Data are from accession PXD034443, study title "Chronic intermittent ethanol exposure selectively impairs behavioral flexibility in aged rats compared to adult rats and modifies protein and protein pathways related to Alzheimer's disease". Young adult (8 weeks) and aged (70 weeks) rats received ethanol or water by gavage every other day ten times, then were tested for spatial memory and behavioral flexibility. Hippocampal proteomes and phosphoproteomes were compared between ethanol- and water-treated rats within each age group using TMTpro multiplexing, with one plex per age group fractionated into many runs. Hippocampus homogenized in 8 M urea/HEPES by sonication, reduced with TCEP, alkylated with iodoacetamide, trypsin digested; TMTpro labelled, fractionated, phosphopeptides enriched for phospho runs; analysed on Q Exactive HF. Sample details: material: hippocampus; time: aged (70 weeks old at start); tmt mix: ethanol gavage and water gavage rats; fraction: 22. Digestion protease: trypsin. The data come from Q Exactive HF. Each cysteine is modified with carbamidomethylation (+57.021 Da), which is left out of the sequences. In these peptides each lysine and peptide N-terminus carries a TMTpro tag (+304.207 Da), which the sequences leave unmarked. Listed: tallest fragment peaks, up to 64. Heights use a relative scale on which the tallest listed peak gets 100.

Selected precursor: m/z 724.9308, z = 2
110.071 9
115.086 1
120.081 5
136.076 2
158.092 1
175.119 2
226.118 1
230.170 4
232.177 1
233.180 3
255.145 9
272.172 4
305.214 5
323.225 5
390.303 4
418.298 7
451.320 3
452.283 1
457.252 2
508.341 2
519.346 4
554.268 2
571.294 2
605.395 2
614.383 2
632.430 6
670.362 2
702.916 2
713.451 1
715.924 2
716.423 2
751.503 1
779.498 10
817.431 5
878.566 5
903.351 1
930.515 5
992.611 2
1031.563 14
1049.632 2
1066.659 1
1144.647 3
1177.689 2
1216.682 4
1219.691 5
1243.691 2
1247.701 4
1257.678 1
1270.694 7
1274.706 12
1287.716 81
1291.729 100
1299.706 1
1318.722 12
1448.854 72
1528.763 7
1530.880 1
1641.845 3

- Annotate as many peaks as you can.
  - y1, 175.119
- y2, 272.172
- y4, 457.252
- y5, 571.294
- y6, 670.362
- y7, 817.431
- y8, 930.515
- y9, 1031.563
- b1, 418.298
- b2, 519.346
- b3, 632.430
- b4, 779.498
- b5, 878.566
- b6, 992.611
- b7, 1049.632
- b8, 1177.689
- y1-17, 158.092
- y2-17, 255.145
- y5-17, 554.268
- a1, 390.303
- a4, 751.503
- prec-18^2, 715.924
- prec-17^2, 716.423
- prec, 1448.854
- Imm-F, 120.081
- tag ion, 305.214

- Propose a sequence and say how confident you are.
  - LTLFVNGQPR: 99%

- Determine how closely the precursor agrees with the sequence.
  The mass error is -0.1 ppm, as the calculated m/z is 724.9309.